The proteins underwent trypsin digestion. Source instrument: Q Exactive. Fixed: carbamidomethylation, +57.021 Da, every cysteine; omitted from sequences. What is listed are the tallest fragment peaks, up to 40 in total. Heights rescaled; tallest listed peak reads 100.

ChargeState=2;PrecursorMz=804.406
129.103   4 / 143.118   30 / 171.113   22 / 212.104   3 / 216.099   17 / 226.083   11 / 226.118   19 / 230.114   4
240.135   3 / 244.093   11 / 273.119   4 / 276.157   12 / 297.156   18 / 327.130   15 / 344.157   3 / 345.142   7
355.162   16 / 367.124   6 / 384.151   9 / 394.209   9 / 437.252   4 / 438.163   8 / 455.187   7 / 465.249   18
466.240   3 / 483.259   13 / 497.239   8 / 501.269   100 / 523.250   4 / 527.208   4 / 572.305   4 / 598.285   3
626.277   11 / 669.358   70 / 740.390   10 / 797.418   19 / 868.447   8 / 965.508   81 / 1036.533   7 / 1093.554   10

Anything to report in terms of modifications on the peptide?
No modification to report.

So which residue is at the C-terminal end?
K (lysine).

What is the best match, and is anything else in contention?
AVENTGAPAGAPAPQEK - 99%

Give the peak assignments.
- 129.103: y1-18
- 143.118: a2
- 171.113: b2
- 212.104: internal TGA-18
- 216.099: internal NT
- 226.083: internal EN-18
- 226.118: internal PQ
- 230.114: internal TGA
- 240.135: internal APA
- 244.093: internal EN
- 273.119: internal NTG
- 276.157: y2
- 297.156: internal APQ
- 327.130: internal ENT-18
- 344.157: internal NTGA
- 345.142: internal ENT
- 355.162: internal PQE
- 394.209: internal PAPQ
- 465.249: internal PAGAPA
- 483.259: y10^2
- 497.239: b5-18
- 501.269: y4
- 523.250: internal PAPQE
- 572.305: y5
- 626.277: b7-17
- 669.358: y6
- 740.390: y7
- 797.418: y8
- 868.447: y9
- 965.508: y10
- 1036.533: y11
- 1093.554: y12

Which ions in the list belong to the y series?
y2, y4, y5, y6, y7, y8, y9, y10, y11 and y12.

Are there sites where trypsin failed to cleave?
Missed cleavages: none.

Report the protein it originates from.
Translation initiation factor eIF2B subunit delta (NCU01468, Q7RXW3), residues 2 to 18.

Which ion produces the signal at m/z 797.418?
The ion at m/z 797.418 is y8, corresponding to the last 8 residues (GAPAPQEK), charge 1+.